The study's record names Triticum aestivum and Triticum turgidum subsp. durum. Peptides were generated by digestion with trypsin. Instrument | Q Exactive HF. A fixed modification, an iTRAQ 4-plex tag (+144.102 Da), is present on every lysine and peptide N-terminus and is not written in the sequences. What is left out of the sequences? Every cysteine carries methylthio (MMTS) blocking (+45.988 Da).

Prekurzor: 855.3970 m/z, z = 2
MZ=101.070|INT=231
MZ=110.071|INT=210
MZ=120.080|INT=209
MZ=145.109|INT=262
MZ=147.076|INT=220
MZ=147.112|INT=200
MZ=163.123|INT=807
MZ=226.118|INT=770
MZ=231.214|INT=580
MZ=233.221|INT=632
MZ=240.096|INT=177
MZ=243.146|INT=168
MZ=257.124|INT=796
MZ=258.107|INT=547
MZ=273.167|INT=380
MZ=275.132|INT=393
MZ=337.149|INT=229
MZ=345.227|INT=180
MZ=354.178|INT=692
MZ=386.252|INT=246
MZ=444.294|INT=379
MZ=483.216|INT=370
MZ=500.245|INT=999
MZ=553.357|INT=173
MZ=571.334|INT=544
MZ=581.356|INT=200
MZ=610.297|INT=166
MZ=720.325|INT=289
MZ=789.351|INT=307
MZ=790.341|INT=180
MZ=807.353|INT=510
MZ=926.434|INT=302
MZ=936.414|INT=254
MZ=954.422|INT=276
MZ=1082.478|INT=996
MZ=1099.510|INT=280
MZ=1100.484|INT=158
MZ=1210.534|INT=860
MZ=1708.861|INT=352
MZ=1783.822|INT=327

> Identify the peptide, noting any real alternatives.
QLGQCSFQQPQQQ
Estimated probability: 99%

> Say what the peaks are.
Q immonium = 101.070, F immonium = 120.080, cleaved tag = 145.109, y1+ = 147.076, QP internal = 226.118, y2-H2O+ = 257.124, y2-NH3+ = 258.107, b1+ = 273.167, y2+ = 275.132, QQP internal = 354.178, b2+ = 386.252, y4-NH3+ = 483.216, y4+ = 500.245, b4+ = 571.334, b5+ = 720.325, b6-H2O+ = 789.351, b6-NH3+ = 790.341, b6+ = 807.353, a7+ = 926.434, b7-H2O+ = 936.414, b7+ = 954.422, b8+ = 1082.478, b9+ = 1210.534

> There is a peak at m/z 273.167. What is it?
m/z 273.167 represents b1+, namely the first residue (Q), charge 1+.

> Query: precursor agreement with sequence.
Calculated m/z: 855.3964; error: +0.7 ppm.

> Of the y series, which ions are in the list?
y1, y2 and y4.